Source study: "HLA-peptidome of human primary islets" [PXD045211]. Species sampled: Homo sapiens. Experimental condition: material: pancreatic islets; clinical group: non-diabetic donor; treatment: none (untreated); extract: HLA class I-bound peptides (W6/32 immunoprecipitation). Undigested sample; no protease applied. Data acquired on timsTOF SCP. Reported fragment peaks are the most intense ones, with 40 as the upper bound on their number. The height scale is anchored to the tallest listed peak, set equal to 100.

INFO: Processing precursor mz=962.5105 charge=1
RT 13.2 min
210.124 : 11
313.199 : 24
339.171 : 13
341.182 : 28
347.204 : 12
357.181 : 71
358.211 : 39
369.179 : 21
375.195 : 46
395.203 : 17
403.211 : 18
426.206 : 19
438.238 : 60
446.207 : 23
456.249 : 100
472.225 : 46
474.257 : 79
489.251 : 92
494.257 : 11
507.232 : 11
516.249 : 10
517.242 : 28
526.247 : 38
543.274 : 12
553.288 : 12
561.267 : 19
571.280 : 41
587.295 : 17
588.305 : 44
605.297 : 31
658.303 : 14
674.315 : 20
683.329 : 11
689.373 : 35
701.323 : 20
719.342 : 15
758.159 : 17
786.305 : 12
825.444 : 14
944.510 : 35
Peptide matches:
1. ATTTVMNPK (99%)
Molecular formula: C40H71N11O14S
Monoisotopic mass: 961.4903 Da
Precursor error: +13.5 ppm
Matched intensity: 52%
Cleavages seen: 5 of 8
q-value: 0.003
From protein: Integrin beta-2 (ITGB2, P05107)
Protein's organism: Homo sapiens
Order not fixed by the main ion series: A1-T3, P8-K9
Identified fragments:
357.18 b4-18
358.21 y3
375.20 b4
446.21 int TVMN
456.25 b5-18
472.23 y4-17
474.26 b5
489.25 y4
587.30 b6-18
605.30 b6
689.37 y6
701.32 b7-18
719.34 b7